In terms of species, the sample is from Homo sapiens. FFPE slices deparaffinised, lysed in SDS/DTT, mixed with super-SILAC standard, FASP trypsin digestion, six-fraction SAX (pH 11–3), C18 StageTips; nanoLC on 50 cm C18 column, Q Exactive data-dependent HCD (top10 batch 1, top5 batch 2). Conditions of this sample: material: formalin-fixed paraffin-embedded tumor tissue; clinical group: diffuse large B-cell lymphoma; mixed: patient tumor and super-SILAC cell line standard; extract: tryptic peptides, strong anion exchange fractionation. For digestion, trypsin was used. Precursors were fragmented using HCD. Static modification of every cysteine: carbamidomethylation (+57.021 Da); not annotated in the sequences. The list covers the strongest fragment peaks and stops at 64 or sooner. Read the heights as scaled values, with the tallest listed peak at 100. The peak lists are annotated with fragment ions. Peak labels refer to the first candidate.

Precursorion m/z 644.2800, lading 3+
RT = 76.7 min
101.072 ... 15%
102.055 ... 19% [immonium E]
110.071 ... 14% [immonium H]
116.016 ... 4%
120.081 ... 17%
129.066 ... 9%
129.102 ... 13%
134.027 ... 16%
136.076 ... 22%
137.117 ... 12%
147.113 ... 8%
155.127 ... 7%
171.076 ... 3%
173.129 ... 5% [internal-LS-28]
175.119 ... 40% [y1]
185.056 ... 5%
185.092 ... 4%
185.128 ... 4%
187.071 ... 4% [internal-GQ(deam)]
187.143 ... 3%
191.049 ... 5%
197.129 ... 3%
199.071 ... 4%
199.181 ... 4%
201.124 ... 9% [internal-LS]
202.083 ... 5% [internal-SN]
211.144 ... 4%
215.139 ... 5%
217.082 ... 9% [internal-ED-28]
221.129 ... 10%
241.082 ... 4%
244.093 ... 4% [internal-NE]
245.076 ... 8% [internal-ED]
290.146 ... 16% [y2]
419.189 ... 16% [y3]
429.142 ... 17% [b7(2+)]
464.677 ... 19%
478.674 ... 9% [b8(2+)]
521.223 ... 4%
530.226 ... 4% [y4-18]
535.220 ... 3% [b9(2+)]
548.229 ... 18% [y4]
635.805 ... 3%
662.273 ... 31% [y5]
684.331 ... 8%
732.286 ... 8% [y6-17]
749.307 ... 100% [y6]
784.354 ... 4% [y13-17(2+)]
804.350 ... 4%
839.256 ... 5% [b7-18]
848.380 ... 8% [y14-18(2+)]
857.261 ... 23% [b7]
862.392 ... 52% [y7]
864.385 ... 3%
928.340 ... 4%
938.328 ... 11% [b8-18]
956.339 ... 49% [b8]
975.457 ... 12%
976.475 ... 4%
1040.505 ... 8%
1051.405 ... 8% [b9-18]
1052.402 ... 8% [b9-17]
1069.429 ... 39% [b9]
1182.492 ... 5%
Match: CGQ(deam)EEHDVLLSNEEDR
Confidence: 90%
Competing matches: none
Modifications: deamidation on Q3 | Formula: C76H119N23O34S | Monoisotopic mass: 1929.8010 Da | Precursor mass error: +8.9 ppm | Intensity explained: 68% | Bond coverage: 9 of 15 | From protein: Testin (TES, Q9UGI8) | Position in protein: 46-61 | Residues the ladder does not order: C1-D7